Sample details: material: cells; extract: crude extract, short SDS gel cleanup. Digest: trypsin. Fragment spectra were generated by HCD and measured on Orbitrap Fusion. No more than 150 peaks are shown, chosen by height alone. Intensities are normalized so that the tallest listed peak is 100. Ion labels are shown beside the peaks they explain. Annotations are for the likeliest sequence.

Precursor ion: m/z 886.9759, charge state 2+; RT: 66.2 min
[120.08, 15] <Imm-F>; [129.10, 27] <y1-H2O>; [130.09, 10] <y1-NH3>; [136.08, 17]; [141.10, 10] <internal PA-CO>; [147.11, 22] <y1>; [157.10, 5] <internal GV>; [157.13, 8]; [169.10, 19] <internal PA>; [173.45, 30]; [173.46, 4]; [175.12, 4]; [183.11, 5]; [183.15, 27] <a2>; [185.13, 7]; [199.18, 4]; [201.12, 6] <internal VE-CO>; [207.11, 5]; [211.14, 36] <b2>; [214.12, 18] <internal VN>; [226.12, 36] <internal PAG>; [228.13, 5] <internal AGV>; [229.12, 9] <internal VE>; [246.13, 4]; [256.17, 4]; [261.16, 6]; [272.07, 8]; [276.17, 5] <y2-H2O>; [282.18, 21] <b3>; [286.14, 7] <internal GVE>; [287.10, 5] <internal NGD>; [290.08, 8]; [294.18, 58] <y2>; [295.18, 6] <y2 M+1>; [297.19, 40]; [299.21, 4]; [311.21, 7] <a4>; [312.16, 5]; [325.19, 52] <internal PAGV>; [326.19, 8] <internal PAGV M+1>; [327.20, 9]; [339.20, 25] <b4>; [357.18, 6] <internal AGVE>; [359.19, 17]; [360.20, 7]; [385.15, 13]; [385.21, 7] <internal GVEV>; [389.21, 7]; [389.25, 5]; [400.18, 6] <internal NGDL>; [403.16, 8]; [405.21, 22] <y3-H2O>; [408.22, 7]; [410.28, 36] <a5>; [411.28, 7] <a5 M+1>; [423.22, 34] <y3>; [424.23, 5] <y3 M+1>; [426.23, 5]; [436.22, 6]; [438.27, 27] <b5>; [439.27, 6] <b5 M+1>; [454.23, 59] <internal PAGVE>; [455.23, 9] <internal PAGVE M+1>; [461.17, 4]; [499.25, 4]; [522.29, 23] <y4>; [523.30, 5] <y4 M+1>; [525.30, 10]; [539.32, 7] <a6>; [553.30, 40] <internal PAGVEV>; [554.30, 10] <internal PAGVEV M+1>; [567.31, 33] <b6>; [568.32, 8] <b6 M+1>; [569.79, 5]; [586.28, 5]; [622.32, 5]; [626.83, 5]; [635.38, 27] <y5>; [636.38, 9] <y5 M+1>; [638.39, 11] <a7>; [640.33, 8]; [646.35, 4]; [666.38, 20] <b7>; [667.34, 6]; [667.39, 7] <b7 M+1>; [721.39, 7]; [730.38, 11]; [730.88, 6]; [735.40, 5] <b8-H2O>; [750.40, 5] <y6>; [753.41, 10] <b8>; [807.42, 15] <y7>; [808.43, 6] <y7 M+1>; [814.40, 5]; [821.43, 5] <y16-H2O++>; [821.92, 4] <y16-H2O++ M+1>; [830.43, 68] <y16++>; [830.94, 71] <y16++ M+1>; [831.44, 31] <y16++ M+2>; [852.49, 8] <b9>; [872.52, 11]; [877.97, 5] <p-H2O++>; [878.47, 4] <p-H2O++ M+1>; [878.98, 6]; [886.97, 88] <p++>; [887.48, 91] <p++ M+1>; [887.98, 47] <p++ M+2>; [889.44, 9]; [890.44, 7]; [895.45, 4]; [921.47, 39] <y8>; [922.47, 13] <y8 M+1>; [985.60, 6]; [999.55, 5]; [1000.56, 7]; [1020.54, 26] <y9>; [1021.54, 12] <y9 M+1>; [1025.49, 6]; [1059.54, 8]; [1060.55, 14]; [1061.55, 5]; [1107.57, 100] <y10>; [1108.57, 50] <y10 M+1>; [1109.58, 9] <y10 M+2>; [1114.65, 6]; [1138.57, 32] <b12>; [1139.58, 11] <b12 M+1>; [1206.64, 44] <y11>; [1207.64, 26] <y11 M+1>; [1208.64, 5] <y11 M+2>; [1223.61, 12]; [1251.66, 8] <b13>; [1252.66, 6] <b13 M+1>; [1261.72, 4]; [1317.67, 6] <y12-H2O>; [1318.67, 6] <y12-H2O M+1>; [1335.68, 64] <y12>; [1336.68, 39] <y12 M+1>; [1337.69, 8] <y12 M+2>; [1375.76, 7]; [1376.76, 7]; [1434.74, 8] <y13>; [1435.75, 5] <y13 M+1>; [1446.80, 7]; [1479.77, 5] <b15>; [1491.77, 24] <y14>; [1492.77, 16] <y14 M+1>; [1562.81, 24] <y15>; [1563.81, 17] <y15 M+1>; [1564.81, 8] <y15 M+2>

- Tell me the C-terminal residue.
  Lysine, symbol K.

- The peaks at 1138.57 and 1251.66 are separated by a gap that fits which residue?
  Gap of 113.09 observed, consistent with residue mass 113.08 for leucine or isoleucine (L/I).

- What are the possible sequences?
  IPAGVEVSVNGDLVEFK (almost certain)

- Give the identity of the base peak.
  The ion y10 gives the peak at m/z 1107.57; it corresponds to the last 10 residues (SVNGDLVEFK), charge 1+.

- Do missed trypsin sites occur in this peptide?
  The peptide contains none.

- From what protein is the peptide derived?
  Large ribosomal subunit protein uL6 (rplF, A0AA86E0H0, Sulfurospirillum multivorans), residues 11 to 27.